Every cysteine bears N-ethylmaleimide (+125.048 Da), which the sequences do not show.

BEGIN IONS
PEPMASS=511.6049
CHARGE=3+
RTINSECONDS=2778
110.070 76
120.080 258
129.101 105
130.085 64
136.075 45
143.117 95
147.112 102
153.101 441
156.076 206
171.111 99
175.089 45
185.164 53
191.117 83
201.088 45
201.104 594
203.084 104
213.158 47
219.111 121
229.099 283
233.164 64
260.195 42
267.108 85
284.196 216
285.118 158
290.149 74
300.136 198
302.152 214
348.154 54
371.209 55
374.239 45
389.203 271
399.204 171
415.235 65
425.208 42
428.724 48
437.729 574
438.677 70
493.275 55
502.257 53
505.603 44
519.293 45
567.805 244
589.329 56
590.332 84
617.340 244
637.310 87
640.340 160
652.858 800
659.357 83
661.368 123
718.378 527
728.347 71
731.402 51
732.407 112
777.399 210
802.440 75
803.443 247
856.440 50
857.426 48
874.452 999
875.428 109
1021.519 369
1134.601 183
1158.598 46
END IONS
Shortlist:
1. PMAVIFPHEHNLK (99%)
Mods: none; Molecular formula: C71H109N19O17S; Calculated monoisotopic mass: 1531.7970 Da; Matched intensity: 77%; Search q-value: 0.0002; Stretches of unproven order: E9-H10
Fragment assignments:
ion	m/z
y7	874.452
y11++	652.858
a2	201.104
y7++	437.729
y12++	718.378
y8	1021.519
b2	229.099
y6++	389.203
imm(F)	120.080
y9++	567.805
y10++	617.340
internal-AVI	284.196
internal-MAV	302.152
y6	777.399
b3	300.136
y9	1134.601
b4	399.204
y5	640.340
y1-H2O	129.101
internal-MA	203.084
y1	147.112
internal-AV	171.111
internal-AV-CO	143.117
b11++	637.310
internal-HE	267.108
b6	659.357
imm(H)	110.070
internal-PHEHNL	728.347
internal-MAVI	415.235
y1-NH3	130.085
a4	371.209
internal-VI-CO	185.164
y8-H2O++	502.257
y7-H2O	856.440
y7-NH3	857.426
y7-H2O++	428.724
internal-VI	213.158
y3	374.239
internal-MA-CO	175.089
parent-H2O+++	505.603
y2	260.195

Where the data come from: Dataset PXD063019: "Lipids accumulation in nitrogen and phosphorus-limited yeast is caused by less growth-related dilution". Species listed for the study: Yarrowia lipolytica and Rhodotorula toruloides. Conditions of this sample: strain: IFO0880; material: cells; method: label-free data-dependent acquisition, Orbitrap Fusion Lumos. Proteolysis: trypsin. Fragmentation by HCD.